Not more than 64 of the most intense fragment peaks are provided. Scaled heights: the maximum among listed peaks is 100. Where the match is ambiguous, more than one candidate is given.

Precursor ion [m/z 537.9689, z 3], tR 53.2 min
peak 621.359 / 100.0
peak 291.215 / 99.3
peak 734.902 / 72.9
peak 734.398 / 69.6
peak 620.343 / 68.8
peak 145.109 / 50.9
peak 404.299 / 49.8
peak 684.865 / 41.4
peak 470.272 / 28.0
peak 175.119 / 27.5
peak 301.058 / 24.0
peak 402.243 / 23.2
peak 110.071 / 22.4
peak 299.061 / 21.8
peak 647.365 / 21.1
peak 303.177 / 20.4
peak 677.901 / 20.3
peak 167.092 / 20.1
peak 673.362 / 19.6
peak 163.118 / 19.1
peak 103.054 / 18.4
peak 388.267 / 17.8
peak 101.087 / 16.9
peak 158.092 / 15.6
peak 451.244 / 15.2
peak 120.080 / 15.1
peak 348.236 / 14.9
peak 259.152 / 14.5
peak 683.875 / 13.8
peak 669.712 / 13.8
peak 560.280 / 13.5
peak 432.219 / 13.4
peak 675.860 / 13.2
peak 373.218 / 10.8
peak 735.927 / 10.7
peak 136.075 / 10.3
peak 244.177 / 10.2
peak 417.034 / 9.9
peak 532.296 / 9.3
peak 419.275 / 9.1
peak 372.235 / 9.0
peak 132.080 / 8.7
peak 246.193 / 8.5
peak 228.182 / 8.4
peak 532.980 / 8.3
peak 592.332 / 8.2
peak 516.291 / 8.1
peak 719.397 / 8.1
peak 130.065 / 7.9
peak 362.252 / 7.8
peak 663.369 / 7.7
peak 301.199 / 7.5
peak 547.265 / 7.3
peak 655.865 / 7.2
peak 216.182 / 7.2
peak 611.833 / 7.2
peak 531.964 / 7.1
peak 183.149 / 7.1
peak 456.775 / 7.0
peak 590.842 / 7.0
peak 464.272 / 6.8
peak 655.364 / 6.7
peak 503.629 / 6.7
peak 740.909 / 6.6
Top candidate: (+144.10)-VEPLRAELQEGAR
Certainty: secure
Mass error: -0.8 ppm | Explained intensity: 32% | Bonds covered: 9 of 12 | Source protein: Apolipoprotein A-I (APOA1, P02647) | Protein positions: 143-155 | Precursor neutral mass: 1610.885 Da
Peak annotations: cleaved tag at 145.109; y1-NH3 at 158.092; y1 at 175.119; a1 at 216.182; b1 at 244.177; y3 at 303.177; b2 at 373.218; y4 at 432.219; b3 at 470.272; precursor-H2O+++ at 531.964; precursor-NH3+++ at 532.296; y5 at 560.280; b9++ at 590.842; y11-NH3++ at 611.833; y11++ at 620.343; b10++ at 655.364; b10++ M+1 at 655.865; y6 at 673.362; y12-H2O++ at 675.860; b11++ at 683.875; y12++ at 684.865; b12++ at 719.397

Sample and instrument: The biological material was derived from Homo sapiens. Recorded for this sample: material: brain vessel tissue; groups in itraq mix: control and three intracranial aneurysm subgroups (pooled). Protein cleavage by trypsin. Data were collected with HCD fragmentation on LTQ Orbitrap.